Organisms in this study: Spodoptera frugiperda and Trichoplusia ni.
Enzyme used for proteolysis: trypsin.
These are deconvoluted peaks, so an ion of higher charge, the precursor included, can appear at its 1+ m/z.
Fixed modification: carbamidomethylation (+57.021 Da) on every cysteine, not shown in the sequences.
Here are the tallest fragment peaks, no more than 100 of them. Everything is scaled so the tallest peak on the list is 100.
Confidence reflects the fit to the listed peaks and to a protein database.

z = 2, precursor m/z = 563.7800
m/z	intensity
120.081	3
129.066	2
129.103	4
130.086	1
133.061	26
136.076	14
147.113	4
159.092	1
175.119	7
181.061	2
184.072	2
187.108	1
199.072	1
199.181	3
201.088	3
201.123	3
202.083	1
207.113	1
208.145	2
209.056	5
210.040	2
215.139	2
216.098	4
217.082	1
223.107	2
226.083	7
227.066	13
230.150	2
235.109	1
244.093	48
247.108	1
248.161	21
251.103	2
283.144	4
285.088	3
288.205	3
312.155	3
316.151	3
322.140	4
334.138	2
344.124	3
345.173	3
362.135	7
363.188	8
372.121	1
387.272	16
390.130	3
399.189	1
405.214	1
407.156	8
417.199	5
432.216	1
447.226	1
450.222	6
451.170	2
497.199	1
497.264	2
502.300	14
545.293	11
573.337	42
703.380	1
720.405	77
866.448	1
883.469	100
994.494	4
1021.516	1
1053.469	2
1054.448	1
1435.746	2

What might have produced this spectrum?
DQYFADVLR
Probability correct: 99%

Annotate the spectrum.
120.081 is imm(F); 136.076 is imm(Y); 175.119 is y1; 216.098 is a2; 226.083 is b2-18; 227.066 is b2-17; 244.093 is b2; 288.205 is y2; 334.138 is int(FAD); 387.272 is y3; 390.130 is b3-17; 407.156 is b3; 497.264 is y8-18^2; 502.300 is y4; 573.337 is y5; 703.380 is y6-17; 720.405 is y6; 866.448 is y7-17; 883.469 is y7; 994.494 is y8-17

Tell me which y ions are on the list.
y1, y2, y3, y4, y5, y6 and y7.

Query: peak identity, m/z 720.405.
Identity of m/z 720.405: y6 - the last 6 residues (FADVLR), charge 1+.

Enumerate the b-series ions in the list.
b2 and b3.

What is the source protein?
SFRICE_010387 (SFRICE_010387, A0A2H1WN45, Spodoptera frugiperda), residues 486 to 494 (shared; other genes: 2).